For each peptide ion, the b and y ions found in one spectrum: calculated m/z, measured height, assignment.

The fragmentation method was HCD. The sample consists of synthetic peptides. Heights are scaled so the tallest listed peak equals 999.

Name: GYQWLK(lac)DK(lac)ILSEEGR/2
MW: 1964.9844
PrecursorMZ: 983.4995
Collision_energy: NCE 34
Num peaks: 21
175.119 165 y1
221.092 253 b2
232.140 243 y2
349.151 446 b3
361.183 198 y3
490.226 140 y4
535.230 152 b4
577.258 512 y5
648.314 74 b5
659.846 31 y10++
690.342 514 y6
803.412 300 b12++
803.426 300 y7
848.430 40 b6
963.457 24 b7
1003.542 530 y8
1118.569 798 y9
1163.573 22 b8
1318.685 999 y10
1431.769 640 y11
1617.848 333 y12

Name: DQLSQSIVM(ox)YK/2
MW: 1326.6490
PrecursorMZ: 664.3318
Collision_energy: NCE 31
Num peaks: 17
147.113 816 y1
244.093 999 b2
310.176 58 y2
357.177 176 b3
444.209 50 b4
457.212 45 y3
542.789 26 y9++
556.280 284 y4
659.299 26 b6
669.364 62 y5
756.396 122 y6
772.384 11 b7
871.452 144 b8
884.455 71 y7
971.487 166 y8
1018.487 14 b9
1084.571 100 y9

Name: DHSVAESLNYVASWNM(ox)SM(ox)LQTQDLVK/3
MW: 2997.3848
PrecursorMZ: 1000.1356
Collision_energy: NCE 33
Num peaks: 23
147.113 833 y1
246.181 506 y2
359.265 385 y3
420.198 459 b8++
474.292 594 y4
477.220 181 b9++
558.751 400 b10++
602.351 273 y5
608.286 131 b11++
703.398 999 y6
831.457 746 y7
944.541 767 y8
953.432 854 b9
1091.577 237 y9
1116.496 758 b10
1178.609 593 y10
1215.564 461 b11
1286.601 327 b12
1325.644 262 y11
1373.633 164 b13
1373.657 164 y24++
1439.687 350 y12
1712.798 176 y14

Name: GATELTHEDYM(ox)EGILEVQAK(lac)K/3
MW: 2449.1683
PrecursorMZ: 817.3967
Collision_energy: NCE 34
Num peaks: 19
129.066 58 b2
147.113 296 y1
230.114 164 b3
347.229 569 y2
418.266 559 y3
546.325 319 y4
645.393 479 y5
774.436 696 y6
839.389 107 b8
887.520 999 y7
954.416 370 b9
1000.604 113 y8
1057.625 227 y9
1117.480 463 b10
1186.668 126 y10
1264.515 210 b11
1393.558 114 b12
1450.579 324 b13
1563.663 65 b14

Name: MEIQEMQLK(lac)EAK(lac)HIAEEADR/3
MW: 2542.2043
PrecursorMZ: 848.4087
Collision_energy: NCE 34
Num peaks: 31
175.119 315 y1
261.090 999 b2
290.146 19 y2
361.183 107 y3
374.174 133 b3
470.728 51 y8++
490.226 142 y4
502.233 91 b4
570.786 52 y9++
606.304 37 y10++
619.268 117 y5
631.276 53 b5
670.826 72 y11++
690.305 448 y6
770.884 176 y12++
803.389 371 y7
827.426 231 y13++
891.455 80 y14++
940.448 527 y8
956.975 213 y15++
1003.459 18 b8
1021.497 208 y16++
1085.526 71 y17++
1140.564 192 y9
1142.068 50 y18++
1206.589 18 y19++
1211.601 314 y10
1340.644 364 y11
1540.760 235 y12
1653.844 103 y13
1781.903 31 y14

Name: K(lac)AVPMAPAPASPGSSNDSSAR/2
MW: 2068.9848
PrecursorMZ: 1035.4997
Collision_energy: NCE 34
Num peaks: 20
175.119 111 y1
272.160 443 b2
371.229 574 b3
420.220 278 y4
468.282 23 b4
532.734 45 y11++
616.779 194 y13++
670.359 78 b6
700.824 70 y15++
736.322 46 y7
736.342 46 y16++
880.375 40 y9
977.428 488 y10
1064.460 205 y11
1135.497 47 y12
1232.550 569 y13
1303.587 72 y14
1400.640 999 y15
1471.677 131 y16
1699.770 303 y18